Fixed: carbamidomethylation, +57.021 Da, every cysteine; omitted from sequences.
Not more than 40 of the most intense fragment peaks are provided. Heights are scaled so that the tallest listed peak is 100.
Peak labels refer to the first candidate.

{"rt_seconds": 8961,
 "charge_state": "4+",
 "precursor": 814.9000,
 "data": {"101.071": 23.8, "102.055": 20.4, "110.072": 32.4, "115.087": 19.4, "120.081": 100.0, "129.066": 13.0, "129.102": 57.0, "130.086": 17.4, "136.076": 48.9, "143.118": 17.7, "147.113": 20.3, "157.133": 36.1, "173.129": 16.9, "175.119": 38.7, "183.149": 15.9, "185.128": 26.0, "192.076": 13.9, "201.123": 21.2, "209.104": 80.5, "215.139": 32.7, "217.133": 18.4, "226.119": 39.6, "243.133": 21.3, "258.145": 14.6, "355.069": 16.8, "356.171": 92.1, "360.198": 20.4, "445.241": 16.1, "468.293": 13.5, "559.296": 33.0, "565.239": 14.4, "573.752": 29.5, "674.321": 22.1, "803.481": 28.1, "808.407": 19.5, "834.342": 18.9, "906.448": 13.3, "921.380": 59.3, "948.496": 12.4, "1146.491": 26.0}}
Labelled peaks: immonium F at 120.08 | b3 at 356.17 | b2 at 209.10 | y8 at 921.38 | int PQ at 226.12 | y1 at 175.12 | y5 at 559.30 | int LE-CO at 215.14 | immonium H at 110.07 | y10++ at 573.75 | y10 at 1146.49 | immonium Q at 101.07 | y6 at 674.32 | int LE at 243.13 | int IS at 201.12 | immonium E at 102.06 | y3 at 360.20 | b8 at 808.41 | y7 at 834.34 | int IS-CO at 173.13 | int FISP at 445.24 | y10-NH3++ at 565.24 | int GA at 129.07
Candidate: AHFPLGANPFLERPQSFISPQSCDAQGQR isolated at M+1, high, 90%
PTMs: only the fixed ones; Theoretical neutral mass: 3254.5680 Da; Matched intensity: 67%; Bonds covered: 10 of 28; From protein: Calpain-7 (CAPN7, Q9Y6W3); Position in protein: 175-203

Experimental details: Derived from Homo sapiens. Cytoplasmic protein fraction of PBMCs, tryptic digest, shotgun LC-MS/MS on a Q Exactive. Sample conditions: material: peripheral blood mononuclear cells; treatment: inflammatory stimulation plus dexamethasone; extract: cytoplasmic proteins. Protease for the digest: trypsin. Which fragmentation method? HCD.